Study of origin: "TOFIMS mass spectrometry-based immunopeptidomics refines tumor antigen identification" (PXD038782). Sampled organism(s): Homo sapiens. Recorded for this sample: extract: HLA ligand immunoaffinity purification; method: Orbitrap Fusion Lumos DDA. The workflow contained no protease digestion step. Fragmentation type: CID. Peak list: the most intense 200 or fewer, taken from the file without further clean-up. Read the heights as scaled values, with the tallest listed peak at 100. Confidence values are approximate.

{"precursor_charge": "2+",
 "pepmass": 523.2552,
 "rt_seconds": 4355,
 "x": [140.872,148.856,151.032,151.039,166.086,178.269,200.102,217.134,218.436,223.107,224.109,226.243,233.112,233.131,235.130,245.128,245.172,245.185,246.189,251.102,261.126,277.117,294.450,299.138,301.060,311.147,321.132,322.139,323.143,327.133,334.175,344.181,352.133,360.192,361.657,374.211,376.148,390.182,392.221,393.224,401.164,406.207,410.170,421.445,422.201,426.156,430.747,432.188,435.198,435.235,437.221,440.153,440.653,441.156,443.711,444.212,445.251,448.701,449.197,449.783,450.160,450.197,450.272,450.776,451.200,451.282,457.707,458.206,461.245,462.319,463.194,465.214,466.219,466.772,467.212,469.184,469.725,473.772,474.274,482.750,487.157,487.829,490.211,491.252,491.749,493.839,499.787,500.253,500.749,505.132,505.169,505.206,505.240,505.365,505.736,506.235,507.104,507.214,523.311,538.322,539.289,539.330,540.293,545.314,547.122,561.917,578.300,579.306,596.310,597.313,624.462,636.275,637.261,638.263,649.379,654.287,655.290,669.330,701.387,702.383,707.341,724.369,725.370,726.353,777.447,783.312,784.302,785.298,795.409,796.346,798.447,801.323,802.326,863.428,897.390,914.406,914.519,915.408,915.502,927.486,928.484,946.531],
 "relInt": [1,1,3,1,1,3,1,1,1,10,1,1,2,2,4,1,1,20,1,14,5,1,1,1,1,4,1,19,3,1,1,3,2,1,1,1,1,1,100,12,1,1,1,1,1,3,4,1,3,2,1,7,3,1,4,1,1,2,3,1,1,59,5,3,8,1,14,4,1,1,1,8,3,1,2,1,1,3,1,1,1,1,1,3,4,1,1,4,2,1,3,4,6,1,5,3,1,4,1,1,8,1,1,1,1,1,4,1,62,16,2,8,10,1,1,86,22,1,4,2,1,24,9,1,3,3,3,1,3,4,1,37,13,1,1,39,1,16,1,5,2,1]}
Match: SYAQGFM(+15.99)LL, probability 99%
Calculated mass: 1044.4950 Da
Error: +0.8 ppm
Matched intensity: 77%
Protein match: 6-phosphogluconate dehydrogenase, decarboxylating (PGD, P52209)
Species: Homo sapiens
Order not shown by the fragments: S1-Y2
Fragment ions: 200.102 -> internal-AQ | 223.107 -> a2 | 224.109 -> a2 isotope | 233.131 -> internal-M(+15.99)L-CO | 245.185 -> y2 | 246.189 -> y2 isotope | 251.102 -> b2 | 261.126 -> internal-M(+15.99)L | 322.139 -> b3 | 323.143 -> b3 isotope | 352.133 -> internal-GFM(+15.99) | 374.211 -> y3-H2O | 392.221 -> y3 | 393.224 -> y3 isotope | 422.201 -> a4 | 432.188 -> b4-H2O | 450.197 -> b4 | 451.200 -> b4 isotope | 465.214 -> internal-GFM(+15.99)L | 466.219 -> internal-GFM(+15.99)L isotope | 491.252 -> p-CH4SO++ | 507.214 -> b5 | 539.289 -> y4 | 540.293 -> y4 isotope | 596.310 -> y5 | 597.313 -> y5 isotope | 636.275 -> b6-H2O | 637.261 -> b6-NH3 | 638.263 -> b6-NH3 isotope | 654.287 -> b6 | 655.290 -> b6 isotope | 707.341 -> y6-NH3 | 724.369 -> y6 | 725.370 -> y6 isotope | 783.312 -> b7-H2O | 784.302 -> b7-NH3 | 795.409 -> y7 | 801.323 -> b7 | 802.326 -> b7 isotope | 914.406 -> b8 | 915.408 -> b8 isotope